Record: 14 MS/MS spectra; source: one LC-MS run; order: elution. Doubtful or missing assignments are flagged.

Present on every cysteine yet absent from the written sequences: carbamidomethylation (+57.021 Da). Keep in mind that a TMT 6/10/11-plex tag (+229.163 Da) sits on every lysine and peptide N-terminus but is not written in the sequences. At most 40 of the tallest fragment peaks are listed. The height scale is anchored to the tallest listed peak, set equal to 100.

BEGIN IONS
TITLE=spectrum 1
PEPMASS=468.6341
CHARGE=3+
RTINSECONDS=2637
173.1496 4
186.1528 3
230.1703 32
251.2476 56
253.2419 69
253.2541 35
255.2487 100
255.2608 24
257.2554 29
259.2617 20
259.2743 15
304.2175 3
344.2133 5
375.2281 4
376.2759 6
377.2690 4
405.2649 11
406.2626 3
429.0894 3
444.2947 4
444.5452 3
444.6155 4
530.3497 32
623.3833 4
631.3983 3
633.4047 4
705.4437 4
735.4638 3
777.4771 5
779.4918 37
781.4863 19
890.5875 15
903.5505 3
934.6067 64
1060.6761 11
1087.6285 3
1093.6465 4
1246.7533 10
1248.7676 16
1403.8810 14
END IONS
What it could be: no reliable match
Measured neutral mass: 1402.880 Da

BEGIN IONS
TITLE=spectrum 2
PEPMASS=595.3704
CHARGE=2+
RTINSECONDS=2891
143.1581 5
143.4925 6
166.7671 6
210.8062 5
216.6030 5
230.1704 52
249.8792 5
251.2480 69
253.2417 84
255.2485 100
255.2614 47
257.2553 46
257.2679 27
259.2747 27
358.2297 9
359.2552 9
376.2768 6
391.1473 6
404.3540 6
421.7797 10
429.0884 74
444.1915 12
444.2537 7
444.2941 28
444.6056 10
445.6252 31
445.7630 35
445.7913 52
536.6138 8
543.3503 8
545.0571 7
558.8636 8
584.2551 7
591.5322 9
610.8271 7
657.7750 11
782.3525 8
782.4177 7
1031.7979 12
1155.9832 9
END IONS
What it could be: unknown
Measured neutral mass: 1188.726 Da

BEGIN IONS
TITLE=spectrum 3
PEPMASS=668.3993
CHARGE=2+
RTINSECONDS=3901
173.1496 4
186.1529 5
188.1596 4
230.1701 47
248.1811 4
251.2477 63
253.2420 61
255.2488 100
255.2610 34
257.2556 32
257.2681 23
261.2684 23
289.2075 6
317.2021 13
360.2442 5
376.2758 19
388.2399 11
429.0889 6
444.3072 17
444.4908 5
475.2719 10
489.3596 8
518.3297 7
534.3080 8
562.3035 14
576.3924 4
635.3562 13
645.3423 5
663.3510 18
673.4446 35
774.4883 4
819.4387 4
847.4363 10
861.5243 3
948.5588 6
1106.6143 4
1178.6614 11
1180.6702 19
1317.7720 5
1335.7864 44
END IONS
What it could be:
1. SASSTPSIK (prob. 0.99)
Modifications: only the fixed ones
Calculated monoisotopic mass: 1334.7811 Da
Matched intensity: 40%
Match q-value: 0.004
Organism: Cyprinodon variegatus
Measured neutral mass: 1334.784 Da
Labelled peaks: [(376.2758, "y1"), (489.3596, "y2"), (576.3924, "y3"), (673.4446, "y4"), (774.4883, "y5"), (861.5243, "y6"), (948.5588, "y7"), (317.2021, "b1"), (388.2399, "b2"), (475.2719, "b3"), (562.3035, "b4"), (663.3510, "b5"), (847.4363, "b7"), (645.3423, "b5-H2O"), (289.2075, "a1"), (360.2442, "a2"), (534.3080, "a4"), (635.3562, "a5"), (819.4387, "a7"), (1335.7864, "parent"), (230.1701, "cleaved tag")]

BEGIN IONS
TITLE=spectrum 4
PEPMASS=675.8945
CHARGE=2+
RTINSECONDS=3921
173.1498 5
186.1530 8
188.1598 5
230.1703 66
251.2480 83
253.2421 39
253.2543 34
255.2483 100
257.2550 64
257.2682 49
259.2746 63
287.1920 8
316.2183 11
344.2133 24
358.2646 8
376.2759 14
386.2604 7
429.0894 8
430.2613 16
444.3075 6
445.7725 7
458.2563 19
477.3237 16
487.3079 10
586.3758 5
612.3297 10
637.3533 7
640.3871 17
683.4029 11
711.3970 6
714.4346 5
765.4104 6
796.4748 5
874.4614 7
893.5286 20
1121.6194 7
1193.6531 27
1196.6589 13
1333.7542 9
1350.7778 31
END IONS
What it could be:
1. NNPGVYTK (prob. 0.95)
Modifications: only the fixed ones
Calculated monoisotopic mass: 1349.7709 Da
Matched intensity: 33%
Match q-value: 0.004
Measured neutral mass: 1349.774 Da
Labelled peaks: [(376.2759, "y1"), (477.3237, "y2"), (640.3871, "y3"), (796.4748, "y5"), (893.5286, "y6"), (344.2133, "b1"), (458.2563, "b2"), (612.3297, "b4"), (711.3970, "b5"), (874.4614, "b6"), (358.2646, "y1-H2O"), (316.2183, "a1"), (430.2613, "a2"), (683.4029, "a5"), (1350.7778, "parent"), (230.1703, "cleaved tag")]

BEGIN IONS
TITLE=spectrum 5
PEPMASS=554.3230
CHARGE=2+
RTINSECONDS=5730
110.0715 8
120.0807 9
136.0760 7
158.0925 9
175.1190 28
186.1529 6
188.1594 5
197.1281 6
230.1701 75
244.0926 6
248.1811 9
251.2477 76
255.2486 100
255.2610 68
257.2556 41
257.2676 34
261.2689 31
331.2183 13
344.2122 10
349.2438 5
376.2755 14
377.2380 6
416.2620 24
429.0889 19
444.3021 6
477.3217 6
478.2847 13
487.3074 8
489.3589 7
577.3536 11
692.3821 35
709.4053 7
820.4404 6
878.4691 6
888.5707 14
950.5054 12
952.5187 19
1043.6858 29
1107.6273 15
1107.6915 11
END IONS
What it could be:
1. TFVDQLR (prob. 0.85)
2. anything else (prob. 0.15)
Modifications: only the fixed ones
Calculated monoisotopic mass: 1106.6287 Da
Matched intensity: 27%
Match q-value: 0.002
Organism: Cyprinodon variegatus
Measured neutral mass: 1106.631 Da
Labelled peaks: [(175.1190, "y1"), (416.2620, "y3"), (331.2183, "b1"), (478.2847, "b2"), (577.3536, "b3"), (692.3821, "b4"), (820.4404, "b5"), (158.0925, "y1-NH3"), (120.0807, "imm F"), (230.1701, "cleaved tag")]

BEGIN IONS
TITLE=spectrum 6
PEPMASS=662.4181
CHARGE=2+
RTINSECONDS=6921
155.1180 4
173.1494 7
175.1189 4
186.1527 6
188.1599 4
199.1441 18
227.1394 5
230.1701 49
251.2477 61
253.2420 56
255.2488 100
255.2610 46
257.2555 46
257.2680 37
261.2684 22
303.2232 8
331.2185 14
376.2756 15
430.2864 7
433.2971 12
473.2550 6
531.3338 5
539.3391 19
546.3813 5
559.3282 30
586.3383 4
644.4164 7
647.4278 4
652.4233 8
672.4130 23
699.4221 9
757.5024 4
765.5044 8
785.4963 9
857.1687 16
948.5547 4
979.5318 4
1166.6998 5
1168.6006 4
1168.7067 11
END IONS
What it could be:
1. TEVILYK (prob. 0.35)
2. TEIVLYK (prob. 0.25)
3. anything else (prob. 0.40)
The order of two neighbouring residues is in doubt.
Measured neutral mass: 1322.822 Da
Labelled peaks for the leading candidate: [(376.2756, "y1"), (539.3391, "y2"), (652.4233, "y3"), (765.5044, "y4"), (331.2185, "b1"), (559.3282, "b3"), (672.4130, "b4"), (785.4963, "b5"), (948.5547, "b6"), (303.2232, "a1"), (531.3338, "a3"), (644.4164, "a4"), (757.5024, "a5"), (230.1701, "cleaved tag")]

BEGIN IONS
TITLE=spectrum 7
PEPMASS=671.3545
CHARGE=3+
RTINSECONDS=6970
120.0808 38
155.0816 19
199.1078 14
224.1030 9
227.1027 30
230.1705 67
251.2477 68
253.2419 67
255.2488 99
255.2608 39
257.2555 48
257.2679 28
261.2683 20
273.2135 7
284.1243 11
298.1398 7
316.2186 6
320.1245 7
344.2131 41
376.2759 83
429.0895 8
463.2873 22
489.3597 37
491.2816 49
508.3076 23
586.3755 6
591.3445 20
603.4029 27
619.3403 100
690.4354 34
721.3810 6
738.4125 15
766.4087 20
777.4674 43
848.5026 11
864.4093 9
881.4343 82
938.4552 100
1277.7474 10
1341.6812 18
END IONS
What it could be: no confident match
Measured neutral mass: 2011.042 Da

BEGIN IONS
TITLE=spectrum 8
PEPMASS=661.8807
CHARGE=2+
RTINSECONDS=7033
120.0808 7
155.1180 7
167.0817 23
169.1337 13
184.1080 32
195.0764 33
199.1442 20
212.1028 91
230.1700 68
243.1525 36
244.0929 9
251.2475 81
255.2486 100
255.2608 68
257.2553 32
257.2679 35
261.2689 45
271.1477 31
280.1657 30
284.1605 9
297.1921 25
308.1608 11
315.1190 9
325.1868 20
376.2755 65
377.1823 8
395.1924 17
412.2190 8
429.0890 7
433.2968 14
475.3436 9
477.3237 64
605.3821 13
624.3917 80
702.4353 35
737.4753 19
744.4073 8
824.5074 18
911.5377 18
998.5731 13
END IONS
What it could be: no reliable match
Measured neutral mass: 1321.747 Da

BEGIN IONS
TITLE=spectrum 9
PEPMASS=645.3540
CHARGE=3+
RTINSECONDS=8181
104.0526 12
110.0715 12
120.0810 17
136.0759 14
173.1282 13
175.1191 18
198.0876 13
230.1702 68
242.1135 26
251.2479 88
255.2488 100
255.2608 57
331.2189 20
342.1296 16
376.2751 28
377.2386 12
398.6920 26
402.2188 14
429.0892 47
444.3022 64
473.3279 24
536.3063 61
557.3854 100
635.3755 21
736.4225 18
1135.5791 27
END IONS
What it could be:
1. TILPWDNETVCK (prob. 0.98)
Modifications: only the fixed ones
Calculated monoisotopic mass: 1933.0385 Da
Matched intensity: 41%
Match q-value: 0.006
Organism: Cyprinodon variegatus
Measured neutral mass: 1933.040 Da
Labelled peaks: [(376.2751, "y1"), (536.3063, "y2"), (635.3755, "y3"), (736.4225, "y4"), (331.2189, "b1"), (444.3022, "b2"), (557.3854, "b3"), (230.1702, "cleaved tag")]

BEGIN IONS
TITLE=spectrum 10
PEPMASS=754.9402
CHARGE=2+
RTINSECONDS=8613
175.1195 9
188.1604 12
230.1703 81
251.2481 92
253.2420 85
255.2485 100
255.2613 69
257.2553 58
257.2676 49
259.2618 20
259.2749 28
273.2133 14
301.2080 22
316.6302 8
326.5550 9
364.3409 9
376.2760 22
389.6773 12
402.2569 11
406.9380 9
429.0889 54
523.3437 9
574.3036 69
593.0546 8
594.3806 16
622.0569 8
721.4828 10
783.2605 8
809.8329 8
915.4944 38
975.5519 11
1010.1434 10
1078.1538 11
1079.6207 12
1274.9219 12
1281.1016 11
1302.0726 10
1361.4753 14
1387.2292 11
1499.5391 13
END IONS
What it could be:
1. ATGDILDAFK (prob. 0.85)
2. anything else (prob. 0.15)
Modifications: only the fixed ones
Calculated monoisotopic mass: 1507.8652 Da
Matched intensity: 27%
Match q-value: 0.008
Measured neutral mass: 1507.866 Da
Labelled peaks: [(376.2760, "y1"), (523.3437, "y2"), (594.3806, "y3"), (301.2080, "b1"), (402.2569, "b2"), (574.3036, "b4"), (915.4944, "b7"), (273.2133, "a1"), (230.1703, "cleaved tag")]

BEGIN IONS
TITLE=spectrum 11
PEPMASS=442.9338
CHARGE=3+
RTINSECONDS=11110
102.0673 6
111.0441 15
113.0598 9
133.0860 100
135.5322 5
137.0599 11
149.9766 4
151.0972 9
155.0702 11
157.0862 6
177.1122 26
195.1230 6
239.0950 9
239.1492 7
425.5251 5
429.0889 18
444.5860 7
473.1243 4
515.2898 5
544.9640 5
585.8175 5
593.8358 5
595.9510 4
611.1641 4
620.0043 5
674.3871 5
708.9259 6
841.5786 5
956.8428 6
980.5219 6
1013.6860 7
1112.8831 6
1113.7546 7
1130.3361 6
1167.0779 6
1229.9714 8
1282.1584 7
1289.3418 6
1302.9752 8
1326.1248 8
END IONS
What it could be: none found
Measured neutral mass: 1325.780 Da

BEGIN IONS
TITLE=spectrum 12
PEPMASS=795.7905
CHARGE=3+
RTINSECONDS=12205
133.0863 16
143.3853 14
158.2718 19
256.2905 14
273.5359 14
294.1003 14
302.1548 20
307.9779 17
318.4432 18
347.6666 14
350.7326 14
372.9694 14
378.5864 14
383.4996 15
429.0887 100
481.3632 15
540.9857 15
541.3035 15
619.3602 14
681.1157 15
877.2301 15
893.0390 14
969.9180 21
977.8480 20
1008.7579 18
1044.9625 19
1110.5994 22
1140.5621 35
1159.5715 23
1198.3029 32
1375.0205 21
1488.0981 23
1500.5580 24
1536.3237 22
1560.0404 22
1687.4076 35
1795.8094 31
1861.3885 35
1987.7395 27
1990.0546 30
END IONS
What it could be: no confident match
Measured neutral mass: 2384.350 Da

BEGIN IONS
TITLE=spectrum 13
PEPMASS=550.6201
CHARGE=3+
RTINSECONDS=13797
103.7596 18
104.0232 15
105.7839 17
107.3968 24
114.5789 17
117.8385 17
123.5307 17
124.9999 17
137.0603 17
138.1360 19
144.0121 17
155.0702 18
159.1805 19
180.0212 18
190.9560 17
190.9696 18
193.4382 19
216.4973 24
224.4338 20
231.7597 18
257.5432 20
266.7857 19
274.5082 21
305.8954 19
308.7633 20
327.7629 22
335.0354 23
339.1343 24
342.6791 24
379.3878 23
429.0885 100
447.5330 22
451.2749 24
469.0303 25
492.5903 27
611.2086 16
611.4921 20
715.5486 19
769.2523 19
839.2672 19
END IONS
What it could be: no confident match
Measured neutral mass: 1648.838 Da

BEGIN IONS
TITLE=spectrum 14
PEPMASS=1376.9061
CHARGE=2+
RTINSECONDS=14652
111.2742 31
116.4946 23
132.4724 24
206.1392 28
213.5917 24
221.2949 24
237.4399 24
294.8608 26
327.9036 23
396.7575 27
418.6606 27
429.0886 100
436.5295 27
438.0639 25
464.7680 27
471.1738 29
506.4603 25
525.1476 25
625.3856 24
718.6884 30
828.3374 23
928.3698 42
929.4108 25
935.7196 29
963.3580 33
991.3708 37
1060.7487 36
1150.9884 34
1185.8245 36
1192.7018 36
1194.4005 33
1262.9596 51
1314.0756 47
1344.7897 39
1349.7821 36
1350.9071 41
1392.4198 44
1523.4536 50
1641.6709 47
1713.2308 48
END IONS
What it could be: none found
Measured neutral mass: 2751.798 Da

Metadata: The sample was prepared from Cyprinodon variegatus. Sample details: run type: fraction series; material: liver; sex: male; TMT mix: 5 ethinyl estradiol 100 ng/L pools and 5 solvent control (DMSO) pools; time: 7 days exposure. Protease: trypsin. Data were collected on LTQ Orbitrap Elite.